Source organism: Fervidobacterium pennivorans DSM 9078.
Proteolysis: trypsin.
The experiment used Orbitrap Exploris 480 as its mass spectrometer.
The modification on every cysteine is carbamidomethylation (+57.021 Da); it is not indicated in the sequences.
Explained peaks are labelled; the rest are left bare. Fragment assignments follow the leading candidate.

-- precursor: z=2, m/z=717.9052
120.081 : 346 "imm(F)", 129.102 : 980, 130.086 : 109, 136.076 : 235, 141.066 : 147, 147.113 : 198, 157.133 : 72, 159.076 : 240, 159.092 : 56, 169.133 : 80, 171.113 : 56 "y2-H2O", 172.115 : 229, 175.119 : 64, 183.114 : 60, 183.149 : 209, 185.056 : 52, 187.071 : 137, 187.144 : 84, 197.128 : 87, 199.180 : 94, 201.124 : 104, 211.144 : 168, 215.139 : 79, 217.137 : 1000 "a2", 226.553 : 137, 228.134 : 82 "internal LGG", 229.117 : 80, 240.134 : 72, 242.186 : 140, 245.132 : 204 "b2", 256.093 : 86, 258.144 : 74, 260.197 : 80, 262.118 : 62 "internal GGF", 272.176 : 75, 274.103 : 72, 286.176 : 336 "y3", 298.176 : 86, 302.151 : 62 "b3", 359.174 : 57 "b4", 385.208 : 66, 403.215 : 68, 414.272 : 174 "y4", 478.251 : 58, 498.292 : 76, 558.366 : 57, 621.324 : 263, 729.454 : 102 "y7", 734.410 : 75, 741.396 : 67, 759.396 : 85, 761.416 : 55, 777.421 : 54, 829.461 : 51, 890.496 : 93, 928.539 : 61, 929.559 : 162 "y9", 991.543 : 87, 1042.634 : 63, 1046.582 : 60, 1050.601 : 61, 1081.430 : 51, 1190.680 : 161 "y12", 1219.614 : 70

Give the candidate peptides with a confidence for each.
1) MLGGFSLTTLKPIG: 99%

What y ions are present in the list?
y3, y4, y7, y9 and y12.

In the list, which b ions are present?
b2, b3 and b4.

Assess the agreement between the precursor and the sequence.
Expected m/z 717.9049; deviation +0.4 ppm.

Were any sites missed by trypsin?
None.